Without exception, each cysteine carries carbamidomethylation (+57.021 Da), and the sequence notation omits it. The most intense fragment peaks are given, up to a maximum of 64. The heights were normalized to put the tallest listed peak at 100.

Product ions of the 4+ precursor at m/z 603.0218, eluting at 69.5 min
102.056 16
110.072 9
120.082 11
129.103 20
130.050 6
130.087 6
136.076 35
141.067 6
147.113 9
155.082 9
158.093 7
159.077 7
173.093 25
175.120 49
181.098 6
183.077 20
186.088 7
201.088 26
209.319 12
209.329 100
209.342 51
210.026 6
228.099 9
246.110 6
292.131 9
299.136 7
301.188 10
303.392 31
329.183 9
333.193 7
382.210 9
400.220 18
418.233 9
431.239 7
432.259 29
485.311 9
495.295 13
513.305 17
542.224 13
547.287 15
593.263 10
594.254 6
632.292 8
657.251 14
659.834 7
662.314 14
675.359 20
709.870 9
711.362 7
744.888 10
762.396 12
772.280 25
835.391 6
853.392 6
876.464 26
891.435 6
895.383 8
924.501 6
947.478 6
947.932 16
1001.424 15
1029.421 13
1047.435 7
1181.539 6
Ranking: {"(+42.01)-SAEANPEMDKEHHESPFAANR": "90%"}
Modified residues: acetylation on the N-terminus; Formula: C100H149N31O37S; Mass error: +5.4 ppm; Share of listed intensity explained: 26%; Bond coverage: 8 of 20; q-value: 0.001; Order not fixed by the main ion series: E3-N5, P6-H13, P16-F17, A18-N20
Fragment matches:
175.12 → y1 +R
431.24 → y4 +AAN
675.36 → y6 +PF
762.40 → y7 +S
891.44 → y8 +E
947.93 → y16++
632.29 → y16+++
130.05 → b1 +(+42.01)-S
201.09 → b2 +A
158.09 → y1-NH3
183.08 → b2-H2O
594.25 → b6-H2O
102.06 → a1
173.09 → a2
110.07 → Imm-H
120.08 → Imm-F

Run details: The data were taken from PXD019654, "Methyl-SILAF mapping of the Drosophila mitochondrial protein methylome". Derived from Drosophila melanogaster. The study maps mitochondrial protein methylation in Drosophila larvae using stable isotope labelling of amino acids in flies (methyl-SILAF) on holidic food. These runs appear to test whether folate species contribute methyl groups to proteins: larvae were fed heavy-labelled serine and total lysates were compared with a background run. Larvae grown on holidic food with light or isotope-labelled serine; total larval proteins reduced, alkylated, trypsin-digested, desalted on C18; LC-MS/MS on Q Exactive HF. Protease used: trypsin. Fragment ions were generated by HCD.